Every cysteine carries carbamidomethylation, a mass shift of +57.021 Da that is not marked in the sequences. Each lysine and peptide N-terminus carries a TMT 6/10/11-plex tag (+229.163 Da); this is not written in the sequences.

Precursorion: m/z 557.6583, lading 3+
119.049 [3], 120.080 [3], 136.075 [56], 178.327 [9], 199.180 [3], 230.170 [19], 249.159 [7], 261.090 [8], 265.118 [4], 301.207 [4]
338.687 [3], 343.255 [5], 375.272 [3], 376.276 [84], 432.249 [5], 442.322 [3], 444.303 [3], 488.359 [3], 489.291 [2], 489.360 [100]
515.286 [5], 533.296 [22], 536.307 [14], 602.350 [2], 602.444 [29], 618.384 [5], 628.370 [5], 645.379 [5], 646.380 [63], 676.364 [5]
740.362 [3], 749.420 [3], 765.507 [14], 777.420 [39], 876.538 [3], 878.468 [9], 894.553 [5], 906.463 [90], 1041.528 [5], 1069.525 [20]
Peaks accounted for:
m/z 376.28: y1+
m/z 489.36: y2+
m/z 602.44: y3+
m/z 765.51: y4+
m/z 894.55: y5+
m/z 301.21: b1+
m/z 432.25: b2+
m/z 533.30: b3+
m/z 646.38: b4+
m/z 777.42: b5+
m/z 906.46: b6+
m/z 1069.53: b7+
m/z 876.54: y5-H2O+
m/z 515.29: b3-H2O+
m/z 628.37: b4-H2O+
m/z 618.38: a4+
m/z 749.42: a5+
m/z 878.47: a6+
m/z 1041.53: a7+
m/z 261.09: int. ME
m/z 136.08: Y immonium
m/z 230.17: whole tag
Possible sequences:
  AMTLMEYLIK [99%]
Theoretical neutral mass: 1669.9553 Da; Backbone bonds with an ion: 9 of 9; Protein match: Epsin-1 (EPN1, Q9Y6I3); Observed mass: 1669.953 Da; Residues the ladder does not order: none

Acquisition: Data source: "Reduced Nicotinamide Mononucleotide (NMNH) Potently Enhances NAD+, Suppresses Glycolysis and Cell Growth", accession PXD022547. Species of origin: Homo sapiens. The sample: material: cultured cells. Protease for the digest: trypsin. Tandem mass spectra were obtained on Orbitrap Fusion Lumos by means of HCD fragmentation.